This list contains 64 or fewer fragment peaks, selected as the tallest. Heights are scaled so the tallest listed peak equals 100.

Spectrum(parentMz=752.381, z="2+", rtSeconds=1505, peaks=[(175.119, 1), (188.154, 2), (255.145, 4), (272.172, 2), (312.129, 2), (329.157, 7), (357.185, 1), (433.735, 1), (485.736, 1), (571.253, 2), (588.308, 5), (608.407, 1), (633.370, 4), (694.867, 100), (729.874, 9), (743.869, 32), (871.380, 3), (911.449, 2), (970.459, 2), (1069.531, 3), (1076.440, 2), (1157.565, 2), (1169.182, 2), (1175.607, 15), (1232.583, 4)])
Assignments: 175.119 = y(1), 272.172 = y(2), 633.370 = y(5), 1175.607 = y(11), 588.308 = y(11)(2+), 694.867 = y(13)(2+), 329.157 = b(3), 970.459 = b(10), 485.736 = b(10)(2+), 1069.531 = b(11), 1232.583 = b(12), 255.145 = y(2)-NH3, 312.129 = b(3)-NH3, 743.869 = precursor-NH3(2+)
ID: N[Deamidated]GRPSGTAEVVYPR
How sure: 99%
Modified residues: deamidation on N1 | Matched intensity: 87% | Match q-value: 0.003 | Order taken from the database: G2-R3, P4-E9

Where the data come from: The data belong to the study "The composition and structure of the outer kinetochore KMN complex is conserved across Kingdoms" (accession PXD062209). Source organism: Arabidopsis thaliana. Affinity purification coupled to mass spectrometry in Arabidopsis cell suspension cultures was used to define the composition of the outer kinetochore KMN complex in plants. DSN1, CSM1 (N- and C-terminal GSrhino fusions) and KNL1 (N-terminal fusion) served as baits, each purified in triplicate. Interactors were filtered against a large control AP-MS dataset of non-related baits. Conditions of this sample: material: cell suspension culture; extract: GSrhino affinity purification, on-bead digest. Cleaved with trypsin. The spectra were recorded on Q Exactive.